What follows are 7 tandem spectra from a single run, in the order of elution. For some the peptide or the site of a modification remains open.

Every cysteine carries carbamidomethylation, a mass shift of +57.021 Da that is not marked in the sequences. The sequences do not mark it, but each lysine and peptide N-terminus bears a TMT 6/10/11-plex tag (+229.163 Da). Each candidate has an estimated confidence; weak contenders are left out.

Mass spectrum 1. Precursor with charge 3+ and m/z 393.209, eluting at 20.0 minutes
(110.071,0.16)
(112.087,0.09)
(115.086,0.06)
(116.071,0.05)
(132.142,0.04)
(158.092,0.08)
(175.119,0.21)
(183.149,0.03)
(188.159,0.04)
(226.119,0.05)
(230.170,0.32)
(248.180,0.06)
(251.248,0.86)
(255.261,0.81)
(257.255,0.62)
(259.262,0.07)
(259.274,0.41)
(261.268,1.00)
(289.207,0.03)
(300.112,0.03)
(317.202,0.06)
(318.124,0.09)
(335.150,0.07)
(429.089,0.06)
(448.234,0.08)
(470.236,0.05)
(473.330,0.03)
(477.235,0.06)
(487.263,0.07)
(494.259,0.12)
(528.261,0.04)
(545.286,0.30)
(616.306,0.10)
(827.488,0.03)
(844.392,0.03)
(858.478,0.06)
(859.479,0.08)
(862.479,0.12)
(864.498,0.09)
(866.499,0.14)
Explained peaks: 112.087 [R-NH3 immonium], 158.092 [y1-NH3], 175.119 [y1], 230.170 [tag ion], 289.207 [a1], 317.202 [b1], 318.124 [y2-NH3], 335.150 [y2], 448.234 [y3], 477.235 [b2], 528.261 [y4-NH3], 545.286 [y4], 616.306 [b3-NH3], 844.392 [y6-NH3]
Putative peptide: SCRPICR
Assignment confidence: near certain
Other contenders: none close
Modified residues: only the fixed ones | Chemical formula: C44[13C]4H85N16[15N]O13S2 | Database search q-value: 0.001 | Protein's organism: Mytilus galloprovincialis | Residues the ladder does not order: none

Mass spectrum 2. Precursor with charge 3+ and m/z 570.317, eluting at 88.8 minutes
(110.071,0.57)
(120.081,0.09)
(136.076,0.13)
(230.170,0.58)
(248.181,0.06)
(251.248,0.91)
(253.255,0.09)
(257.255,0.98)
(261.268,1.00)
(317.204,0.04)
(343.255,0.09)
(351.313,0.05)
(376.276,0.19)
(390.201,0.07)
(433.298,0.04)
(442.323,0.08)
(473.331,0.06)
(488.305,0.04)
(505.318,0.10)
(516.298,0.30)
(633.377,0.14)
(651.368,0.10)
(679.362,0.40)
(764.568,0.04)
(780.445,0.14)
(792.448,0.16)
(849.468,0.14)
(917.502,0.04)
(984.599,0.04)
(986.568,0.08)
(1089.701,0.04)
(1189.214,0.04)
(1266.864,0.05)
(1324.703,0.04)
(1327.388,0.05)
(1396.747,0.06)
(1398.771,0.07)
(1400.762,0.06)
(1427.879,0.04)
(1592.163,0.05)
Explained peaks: 110.071 [H immonium], 120.081 [F immonium], 136.076 [Y immonium], 230.170 [tag ion], 317.204 [b1], 376.276 [y1], 488.305 [a3], 505.318 [y2], 516.298 [b3], 633.377 [y3], 651.368 [a4], 679.362 [b4], 780.445 [y4], 792.448 [b5], 917.502 [y5]
Putative peptide: SQAYLHFQEK
Assignment confidence: near certain
Other contenders: none close
Modified residues: only the fixed ones | Chemical formula: C73[13C]8H123N17[15N]2O21 | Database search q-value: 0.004 | Protein's organism: Mytilus galloprovincialis | Residues the ladder does not order: Q2-A3

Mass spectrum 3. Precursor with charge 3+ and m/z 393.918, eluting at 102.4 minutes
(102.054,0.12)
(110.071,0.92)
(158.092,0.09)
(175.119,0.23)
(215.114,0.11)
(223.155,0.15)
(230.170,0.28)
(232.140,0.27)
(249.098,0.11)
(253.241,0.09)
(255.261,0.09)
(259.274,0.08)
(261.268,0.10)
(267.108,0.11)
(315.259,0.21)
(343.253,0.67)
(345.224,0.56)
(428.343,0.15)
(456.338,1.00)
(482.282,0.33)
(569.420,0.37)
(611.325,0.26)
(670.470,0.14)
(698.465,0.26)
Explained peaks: 102.054 [E immonium], 110.071 [H immonium], 158.092 [y1-NH3], 175.119 [y1], 215.114 [y2-NH3], 230.170 [tag ion], 232.140 [y2], 249.098 [internal EH-H2O], 267.108 [internal EH], 315.259 [a1], 343.253 [b1], 345.224 [y3], 428.343 [a2], 456.338 [b2], 482.282 [y4], 569.420 [b3], 611.325 [y5], 670.470 [a4], 698.465 [b4]
Putative peptide: LLLEHIGR
Assignment confidence: near certain
Other contenders: none close
Modified residues: only the fixed ones | Chemical formula: C51[13C]4H95N14[15N]O13 | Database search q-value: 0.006 | Protein's organism: Mytilus galloprovincialis | Residues the ladder does not order: none

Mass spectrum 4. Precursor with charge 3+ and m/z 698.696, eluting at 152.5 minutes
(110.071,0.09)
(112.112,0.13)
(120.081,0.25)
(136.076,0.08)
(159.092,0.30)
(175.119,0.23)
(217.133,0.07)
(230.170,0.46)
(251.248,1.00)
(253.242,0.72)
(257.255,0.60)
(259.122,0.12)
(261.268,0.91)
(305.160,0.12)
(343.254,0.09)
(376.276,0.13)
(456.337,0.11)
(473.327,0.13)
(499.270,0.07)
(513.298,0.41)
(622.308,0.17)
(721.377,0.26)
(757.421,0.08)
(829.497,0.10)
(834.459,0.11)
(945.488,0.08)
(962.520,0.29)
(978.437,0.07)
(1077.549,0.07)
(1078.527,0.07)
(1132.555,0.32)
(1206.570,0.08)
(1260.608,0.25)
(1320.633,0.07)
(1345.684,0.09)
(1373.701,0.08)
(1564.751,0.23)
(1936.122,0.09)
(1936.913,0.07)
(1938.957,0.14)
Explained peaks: nothing assigned
Putative peptide: unidentified

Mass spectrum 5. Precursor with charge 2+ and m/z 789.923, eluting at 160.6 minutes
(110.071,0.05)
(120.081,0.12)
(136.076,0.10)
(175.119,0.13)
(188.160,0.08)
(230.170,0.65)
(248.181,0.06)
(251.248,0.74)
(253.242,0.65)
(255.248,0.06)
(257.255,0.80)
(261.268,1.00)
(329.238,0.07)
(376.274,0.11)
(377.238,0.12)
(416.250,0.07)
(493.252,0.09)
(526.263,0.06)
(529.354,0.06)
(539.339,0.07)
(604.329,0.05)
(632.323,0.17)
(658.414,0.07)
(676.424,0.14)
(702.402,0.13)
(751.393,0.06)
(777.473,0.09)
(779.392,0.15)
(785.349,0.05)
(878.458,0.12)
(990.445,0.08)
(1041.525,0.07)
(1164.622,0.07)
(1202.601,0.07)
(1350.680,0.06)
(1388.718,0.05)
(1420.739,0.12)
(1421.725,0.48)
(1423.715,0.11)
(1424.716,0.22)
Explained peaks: 120.081 [F immonium], 136.076 [Y immonium], 175.119 [y1], 230.170 [tag ion], 377.238 [b1], 526.263 [y4], 658.414 [b4-H2O], 676.424 [b4], 777.473 [b5], 785.349 [y6-NH3], 990.445 [y8], 1202.601 [y10]
Putative peptide: FVLSTFESTYR
Assignment confidence: very likely
Other contenders: none close
Modified residues: only the fixed ones | Chemical formula: C71[13C]4H112N15[15N]O21 | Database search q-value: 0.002 | Residues the ladder does not order: V2-L3, F6-E7, S8-Y10

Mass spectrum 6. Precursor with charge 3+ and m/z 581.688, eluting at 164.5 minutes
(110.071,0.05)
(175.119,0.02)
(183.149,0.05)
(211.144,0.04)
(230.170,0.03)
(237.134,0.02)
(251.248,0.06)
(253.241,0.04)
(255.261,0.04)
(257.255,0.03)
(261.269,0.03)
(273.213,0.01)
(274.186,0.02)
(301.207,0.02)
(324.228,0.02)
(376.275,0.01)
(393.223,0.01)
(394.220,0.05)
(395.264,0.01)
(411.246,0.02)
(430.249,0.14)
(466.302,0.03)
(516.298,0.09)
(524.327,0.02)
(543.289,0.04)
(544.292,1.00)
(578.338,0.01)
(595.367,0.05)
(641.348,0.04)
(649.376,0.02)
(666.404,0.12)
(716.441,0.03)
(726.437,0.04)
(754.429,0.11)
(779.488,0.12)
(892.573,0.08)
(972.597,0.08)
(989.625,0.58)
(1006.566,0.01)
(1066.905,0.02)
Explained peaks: nothing assigned
Putative peptide: unassigned

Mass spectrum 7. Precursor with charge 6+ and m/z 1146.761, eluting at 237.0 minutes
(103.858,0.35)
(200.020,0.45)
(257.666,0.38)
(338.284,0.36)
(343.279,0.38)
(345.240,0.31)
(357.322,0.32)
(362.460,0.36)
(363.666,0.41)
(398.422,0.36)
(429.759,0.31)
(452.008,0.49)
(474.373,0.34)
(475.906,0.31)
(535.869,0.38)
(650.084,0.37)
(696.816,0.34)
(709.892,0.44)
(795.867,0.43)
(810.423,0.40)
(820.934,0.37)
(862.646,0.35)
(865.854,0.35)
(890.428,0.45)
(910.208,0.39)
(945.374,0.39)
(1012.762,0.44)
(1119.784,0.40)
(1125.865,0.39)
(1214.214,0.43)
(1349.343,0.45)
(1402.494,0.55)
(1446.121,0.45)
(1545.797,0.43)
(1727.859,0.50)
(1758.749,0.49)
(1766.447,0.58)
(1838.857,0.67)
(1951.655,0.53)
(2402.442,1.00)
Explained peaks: nothing assigned
Putative peptide: not identified

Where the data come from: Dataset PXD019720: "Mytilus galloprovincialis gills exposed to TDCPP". The sample originates from Mytilus galloprovincialis. Mediterranean mussels were exposed for 7 and 28 days to seawater (control), an acetone solvent control, or 10 µg/L of the flame retardant TDCPP, and their gill proteomes were compared. Gill protein pools from the six treatments were labelled with TMT 6-plex, with one pool per treatment in each of three multiplexed experiments. Each experiment was split into eight high-pH reversed-phase fractions. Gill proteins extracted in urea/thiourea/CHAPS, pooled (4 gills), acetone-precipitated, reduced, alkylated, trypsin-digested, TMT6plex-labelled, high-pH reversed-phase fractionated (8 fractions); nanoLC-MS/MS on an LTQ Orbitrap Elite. Sample details: run type: fraction series; material: gills; mixed conditions: control, solvent control (acetone) and TDCPP 10 µg/L at 7 and 28 days; extract: high pH reversed-phase peptide fraction; fraction: fraction 7. Proteolytic enzyme: trypsin. Instrument: LTQ Orbitrap Elite.